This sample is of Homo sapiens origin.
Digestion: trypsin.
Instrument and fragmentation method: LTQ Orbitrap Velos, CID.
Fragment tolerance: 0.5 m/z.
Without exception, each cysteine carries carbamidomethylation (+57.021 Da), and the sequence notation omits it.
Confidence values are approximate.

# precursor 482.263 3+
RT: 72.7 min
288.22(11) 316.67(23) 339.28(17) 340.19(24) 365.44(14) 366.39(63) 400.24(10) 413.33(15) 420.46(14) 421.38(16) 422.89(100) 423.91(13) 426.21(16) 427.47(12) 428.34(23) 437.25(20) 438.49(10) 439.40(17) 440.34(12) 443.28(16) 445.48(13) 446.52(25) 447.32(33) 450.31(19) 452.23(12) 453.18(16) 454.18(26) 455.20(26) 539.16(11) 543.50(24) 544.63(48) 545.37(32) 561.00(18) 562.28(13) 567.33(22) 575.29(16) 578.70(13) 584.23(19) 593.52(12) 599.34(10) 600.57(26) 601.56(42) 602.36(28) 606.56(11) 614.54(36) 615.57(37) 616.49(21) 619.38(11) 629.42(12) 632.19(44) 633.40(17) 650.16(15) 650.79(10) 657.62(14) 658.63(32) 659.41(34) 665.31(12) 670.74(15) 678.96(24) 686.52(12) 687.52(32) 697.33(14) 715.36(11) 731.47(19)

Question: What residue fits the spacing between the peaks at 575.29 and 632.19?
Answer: Observed 56.90, residue mass 57.02, matched to glycine (G).

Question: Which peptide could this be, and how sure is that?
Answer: AGNNMLLVGVHGPR(+10.01) - 0.98

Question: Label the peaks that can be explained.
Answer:
| m/z | ion |
|---|---|
| 339.28 | y3+ |
| 366.39 | y7++ |
| 422.89 | y8++ |
| 575.29 | y5+ |
| 632.19 | y6+ |
| 658.63 | y12++ |
| 687.52 | y13++ |
| 731.47 | y7+ |